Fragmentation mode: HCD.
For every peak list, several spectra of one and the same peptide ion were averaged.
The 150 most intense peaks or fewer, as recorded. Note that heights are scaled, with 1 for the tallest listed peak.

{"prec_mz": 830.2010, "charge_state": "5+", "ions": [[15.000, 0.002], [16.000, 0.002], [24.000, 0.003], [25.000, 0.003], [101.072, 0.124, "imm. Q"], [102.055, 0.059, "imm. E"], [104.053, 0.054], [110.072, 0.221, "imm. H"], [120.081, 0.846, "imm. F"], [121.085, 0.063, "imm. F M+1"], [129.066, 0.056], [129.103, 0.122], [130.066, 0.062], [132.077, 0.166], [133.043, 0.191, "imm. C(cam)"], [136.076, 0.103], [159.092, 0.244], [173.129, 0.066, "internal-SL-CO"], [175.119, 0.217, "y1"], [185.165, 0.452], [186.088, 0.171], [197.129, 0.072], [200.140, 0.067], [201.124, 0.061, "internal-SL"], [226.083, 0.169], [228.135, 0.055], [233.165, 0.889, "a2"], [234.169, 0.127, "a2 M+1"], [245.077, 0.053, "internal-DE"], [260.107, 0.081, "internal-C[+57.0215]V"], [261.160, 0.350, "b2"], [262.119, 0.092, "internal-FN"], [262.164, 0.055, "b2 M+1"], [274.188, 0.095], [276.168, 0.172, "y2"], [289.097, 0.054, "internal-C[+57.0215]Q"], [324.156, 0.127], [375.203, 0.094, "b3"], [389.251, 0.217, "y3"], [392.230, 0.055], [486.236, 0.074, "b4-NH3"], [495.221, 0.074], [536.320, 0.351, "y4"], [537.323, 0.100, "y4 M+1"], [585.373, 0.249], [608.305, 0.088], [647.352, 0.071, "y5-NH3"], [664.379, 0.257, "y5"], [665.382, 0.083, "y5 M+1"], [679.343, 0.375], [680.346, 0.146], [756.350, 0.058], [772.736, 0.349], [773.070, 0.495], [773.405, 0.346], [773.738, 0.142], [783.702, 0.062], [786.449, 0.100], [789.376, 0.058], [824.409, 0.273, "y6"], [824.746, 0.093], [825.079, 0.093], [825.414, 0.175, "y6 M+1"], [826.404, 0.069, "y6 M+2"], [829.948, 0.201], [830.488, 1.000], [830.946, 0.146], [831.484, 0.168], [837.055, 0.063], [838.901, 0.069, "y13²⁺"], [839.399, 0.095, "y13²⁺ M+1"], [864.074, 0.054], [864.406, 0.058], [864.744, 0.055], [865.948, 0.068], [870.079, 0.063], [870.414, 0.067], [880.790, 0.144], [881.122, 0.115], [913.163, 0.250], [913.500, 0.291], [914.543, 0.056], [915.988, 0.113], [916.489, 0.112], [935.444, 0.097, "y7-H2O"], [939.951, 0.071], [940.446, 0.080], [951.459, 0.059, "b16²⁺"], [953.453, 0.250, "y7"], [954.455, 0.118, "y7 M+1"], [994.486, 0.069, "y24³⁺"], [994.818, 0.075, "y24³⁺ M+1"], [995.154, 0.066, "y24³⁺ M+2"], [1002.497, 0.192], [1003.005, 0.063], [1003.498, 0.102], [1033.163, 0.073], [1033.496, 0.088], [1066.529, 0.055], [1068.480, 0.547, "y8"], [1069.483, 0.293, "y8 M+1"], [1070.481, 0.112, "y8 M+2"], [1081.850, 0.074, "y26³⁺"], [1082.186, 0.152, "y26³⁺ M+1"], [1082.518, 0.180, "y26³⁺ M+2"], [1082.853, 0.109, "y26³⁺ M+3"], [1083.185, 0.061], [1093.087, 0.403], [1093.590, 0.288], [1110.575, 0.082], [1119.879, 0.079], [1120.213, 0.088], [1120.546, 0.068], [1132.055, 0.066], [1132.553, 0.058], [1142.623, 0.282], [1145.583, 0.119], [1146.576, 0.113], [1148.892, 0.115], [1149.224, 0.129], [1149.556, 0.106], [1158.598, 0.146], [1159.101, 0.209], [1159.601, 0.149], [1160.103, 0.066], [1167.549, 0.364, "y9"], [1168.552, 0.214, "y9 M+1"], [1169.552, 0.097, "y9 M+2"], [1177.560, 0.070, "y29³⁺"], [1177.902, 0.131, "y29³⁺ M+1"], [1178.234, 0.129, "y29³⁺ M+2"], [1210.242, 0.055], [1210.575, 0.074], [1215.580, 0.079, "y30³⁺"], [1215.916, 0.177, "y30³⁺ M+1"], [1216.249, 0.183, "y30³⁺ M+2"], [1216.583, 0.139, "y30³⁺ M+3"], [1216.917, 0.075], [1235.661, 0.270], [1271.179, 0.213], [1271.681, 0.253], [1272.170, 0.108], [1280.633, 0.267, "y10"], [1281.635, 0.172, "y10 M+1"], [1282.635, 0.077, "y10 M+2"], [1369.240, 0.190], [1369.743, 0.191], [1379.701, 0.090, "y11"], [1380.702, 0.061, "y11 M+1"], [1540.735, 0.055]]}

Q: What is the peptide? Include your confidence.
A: LFNQNSSLFDEIRAEHEQQAIHC[+57.0215]VLVDEC[+57.0215]QFLTR - high, 99%

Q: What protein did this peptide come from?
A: Thymidine kinase (tdk, P23331), residues 61 to 94.

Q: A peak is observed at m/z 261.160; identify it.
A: The peak at m/z 261.160 comes from b2, that is, the first 2 residues (LF), charge 1+.

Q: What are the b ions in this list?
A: b2, b3 and b16.